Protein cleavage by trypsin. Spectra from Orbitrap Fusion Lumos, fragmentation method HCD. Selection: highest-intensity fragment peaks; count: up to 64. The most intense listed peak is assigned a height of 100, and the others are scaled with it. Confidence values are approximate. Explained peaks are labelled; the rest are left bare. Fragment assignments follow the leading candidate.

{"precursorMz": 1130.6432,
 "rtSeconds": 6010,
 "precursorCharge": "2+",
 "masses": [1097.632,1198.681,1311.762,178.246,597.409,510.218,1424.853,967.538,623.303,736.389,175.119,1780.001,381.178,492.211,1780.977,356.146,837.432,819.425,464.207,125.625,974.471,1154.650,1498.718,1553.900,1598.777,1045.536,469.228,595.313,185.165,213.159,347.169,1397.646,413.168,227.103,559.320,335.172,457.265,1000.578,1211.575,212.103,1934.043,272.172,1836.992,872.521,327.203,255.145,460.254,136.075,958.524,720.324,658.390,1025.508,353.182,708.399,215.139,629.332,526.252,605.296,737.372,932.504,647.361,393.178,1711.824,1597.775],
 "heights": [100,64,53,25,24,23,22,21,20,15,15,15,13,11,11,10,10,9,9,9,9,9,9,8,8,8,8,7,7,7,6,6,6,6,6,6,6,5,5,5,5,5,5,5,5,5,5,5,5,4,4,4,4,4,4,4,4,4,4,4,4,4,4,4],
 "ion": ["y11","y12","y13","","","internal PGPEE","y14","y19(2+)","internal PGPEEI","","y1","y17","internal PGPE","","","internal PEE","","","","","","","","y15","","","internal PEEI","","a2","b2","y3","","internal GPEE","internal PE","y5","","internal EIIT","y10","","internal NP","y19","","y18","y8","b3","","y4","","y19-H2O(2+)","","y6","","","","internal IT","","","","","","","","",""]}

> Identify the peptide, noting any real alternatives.
1. VLNPGPEEIITPGATIVVLGDR (prob. 90%)

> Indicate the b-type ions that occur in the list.
b2 and b3.

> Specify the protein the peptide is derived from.
Potassium/proton antiporter regulatory subunit, CPA2 family (Moth_2066, Q2RGS8), residues 127 to 148 (shared; other genes: 1).

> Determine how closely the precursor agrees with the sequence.
The computed m/z is 1130.6310; the error is therefore +10.8 ppm.

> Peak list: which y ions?
y1, y3, y4, y5, y6, y8, y10, y11, y12, y13, y14, y15, y17, y18 and y19.